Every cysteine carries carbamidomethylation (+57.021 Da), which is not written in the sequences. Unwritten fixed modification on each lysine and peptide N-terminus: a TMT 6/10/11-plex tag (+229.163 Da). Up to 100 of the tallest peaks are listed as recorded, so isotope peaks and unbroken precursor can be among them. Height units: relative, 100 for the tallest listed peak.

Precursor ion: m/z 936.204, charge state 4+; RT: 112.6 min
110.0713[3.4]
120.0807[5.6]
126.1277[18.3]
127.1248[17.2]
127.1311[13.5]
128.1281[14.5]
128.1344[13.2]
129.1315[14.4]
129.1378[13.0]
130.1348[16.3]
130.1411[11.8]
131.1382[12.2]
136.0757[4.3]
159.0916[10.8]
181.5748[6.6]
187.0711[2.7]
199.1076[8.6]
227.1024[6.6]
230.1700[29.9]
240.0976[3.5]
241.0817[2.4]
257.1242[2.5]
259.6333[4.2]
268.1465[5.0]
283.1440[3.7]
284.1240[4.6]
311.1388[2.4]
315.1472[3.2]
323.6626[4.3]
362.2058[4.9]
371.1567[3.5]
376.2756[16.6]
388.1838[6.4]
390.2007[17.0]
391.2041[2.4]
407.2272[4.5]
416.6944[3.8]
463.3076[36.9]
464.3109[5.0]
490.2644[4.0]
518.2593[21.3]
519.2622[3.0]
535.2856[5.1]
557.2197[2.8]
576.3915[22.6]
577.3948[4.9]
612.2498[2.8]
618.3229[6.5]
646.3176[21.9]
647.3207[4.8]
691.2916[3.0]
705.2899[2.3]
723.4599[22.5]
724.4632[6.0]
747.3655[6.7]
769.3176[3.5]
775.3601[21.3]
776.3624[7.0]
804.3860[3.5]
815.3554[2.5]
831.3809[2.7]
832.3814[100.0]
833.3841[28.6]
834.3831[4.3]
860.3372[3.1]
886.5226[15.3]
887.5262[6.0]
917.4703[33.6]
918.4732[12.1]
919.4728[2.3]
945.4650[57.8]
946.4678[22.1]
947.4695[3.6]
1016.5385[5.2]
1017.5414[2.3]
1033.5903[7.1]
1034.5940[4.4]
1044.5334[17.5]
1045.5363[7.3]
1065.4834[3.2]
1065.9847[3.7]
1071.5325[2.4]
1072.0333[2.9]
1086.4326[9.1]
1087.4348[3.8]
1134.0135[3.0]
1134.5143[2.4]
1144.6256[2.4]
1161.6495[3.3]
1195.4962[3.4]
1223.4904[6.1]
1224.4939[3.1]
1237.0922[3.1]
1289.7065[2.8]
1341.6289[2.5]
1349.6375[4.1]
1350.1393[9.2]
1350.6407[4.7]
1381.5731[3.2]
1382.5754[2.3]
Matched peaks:
y1 +K: 376.2756
y2 +S: 463.3076
y3 +L: 576.3915
y4 +F: 723.4599
y5 +Y: 886.5226
y6 +F: 1033.5903
y7 +Q: 1161.6495
y8 +Q: 1289.7065
y14 2+: 1071.5325
y20 2+: 1349.6375
b1 +C: 390.2007
b2 +Q: 518.2593
b3 +Q: 646.3176
b4 +E: 775.3601
b5 +G: 832.3814
b6 +L: 945.4650
b7 +V: 1044.5334
b17 2+: 1065.4834
b18 2+ +H: 1134.0135
y7-NH3: 1144.6256
b5-NH3: 815.3554
a1: 362.2058
a2: 490.2644
a3: 618.3229
a4: 747.3655
a5: 804.3860
a6: 917.4703
a7: 1016.5385
int EG: 187.0711
int PE-CO: 199.1076
int PE: 227.1024
int QQ: 257.1242
int FY-CO: 283.1440
int PEG: 284.1240
int FY: 311.1388
int WQ: 315.1472
int PEGS: 371.1567
int PEGSAD: 557.2197
imm H: 110.0713
imm F: 120.0807
imm Y: 136.0757
imm W: 159.0916
whole tag: 230.1700
reporter: 126.1277
reporter: 127.1248
reporter: 127.1311
reporter: 128.1281
reporter: 128.1344
reporter: 129.1315
reporter: 129.1378
reporter: 130.1348
reporter: 130.1411
reporter: 131.1382
b1 13C: 391.2041
y2 13C: 464.3109
b2 13C: 519.2622
y3 13C: 577.3948
b3 13C: 647.3207
y4 13C: 724.4632
b4 13C: 776.3624
b5 13C: 833.3841
b5 13C2: 834.3831
y5 13C: 887.5262
a6 13C: 918.4732
a6 13C2: 919.4728
b6 13C: 946.4678
b6 13C2: 947.4695
a7 13C: 1017.5414
y6 13C: 1034.5940
b7 13C: 1045.5363
b17 2+ 13C: 1065.9847
y14 2+ 13C: 1072.0333
b18 2+ 13C: 1134.5143
y20 2+ 13C: 1350.1393
y20 2+ 13C2: 1350.6407
Top hit: CQQEGLVPEGSADEERDHWQQFYFLSK [very high]
Mods: only the fixed ones
Formula: C160[13C]8H247N41[15N]2O52S
Intensity explained: 90%
Backbone bonds with an ion: 18 of 26
Source protein: F-box only protein 2 (Fbxo2, Q80UW2)
Position in protein: 96-122
Taxon: Mus musculus
Residues whose order the peaks leave open: P8-D13, E14-D17

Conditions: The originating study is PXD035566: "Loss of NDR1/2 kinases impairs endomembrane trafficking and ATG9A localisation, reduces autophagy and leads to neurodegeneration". The sample material stems from Mus musculus. Experimental condition: strain: C57BL/6J background; material: hippocampus; time: postnatal day 20; extract: total proteome (phospho-enrichment flow-through), high-pH reversed-phase fraction; tmt mix: 5 control and 5 Ndr1/2 double knockout hippocampi; fraction: high-pH fraction 4. The sample was digested using trypsin. Instrument and fragmentation method: Orbitrap Eclipse, HCD.